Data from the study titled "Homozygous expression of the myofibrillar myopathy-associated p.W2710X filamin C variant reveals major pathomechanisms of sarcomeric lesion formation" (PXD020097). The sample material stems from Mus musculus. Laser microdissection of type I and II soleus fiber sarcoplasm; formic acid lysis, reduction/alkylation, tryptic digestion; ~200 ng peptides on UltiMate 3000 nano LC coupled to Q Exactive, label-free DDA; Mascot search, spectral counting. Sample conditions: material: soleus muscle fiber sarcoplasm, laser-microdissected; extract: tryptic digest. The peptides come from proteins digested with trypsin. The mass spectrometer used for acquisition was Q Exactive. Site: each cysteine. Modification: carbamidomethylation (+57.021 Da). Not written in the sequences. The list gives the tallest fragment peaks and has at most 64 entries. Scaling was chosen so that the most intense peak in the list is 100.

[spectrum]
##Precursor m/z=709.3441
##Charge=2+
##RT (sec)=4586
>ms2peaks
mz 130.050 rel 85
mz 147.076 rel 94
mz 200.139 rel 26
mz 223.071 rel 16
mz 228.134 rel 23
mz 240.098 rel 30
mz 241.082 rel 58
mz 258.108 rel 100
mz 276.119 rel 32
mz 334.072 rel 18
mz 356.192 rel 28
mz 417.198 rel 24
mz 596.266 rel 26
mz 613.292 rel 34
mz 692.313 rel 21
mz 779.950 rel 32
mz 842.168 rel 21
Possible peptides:
1. NLQQEISDLTEQ | near certain
Formula: C58H96N16O25 | Calculated mass: 1416.6733 Da | Bond coverage: 6 of 11 | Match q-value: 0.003 | Neutral mass: 1416.674 Da | Specificity: one end was not made by the enzyme | Order not shown by the fragments: N1-L2, Q4-E5, S7-T10
Peaks accounted for:
130.050 → y1-NH3
147.076 → y1
200.139 → a2
228.134 → b2
258.108 → y2-H2O
276.119 → y2
356.192 → b3
417.198 → int. SDLT
596.266 → b5-NH3
613.292 → b5
692.313 → y6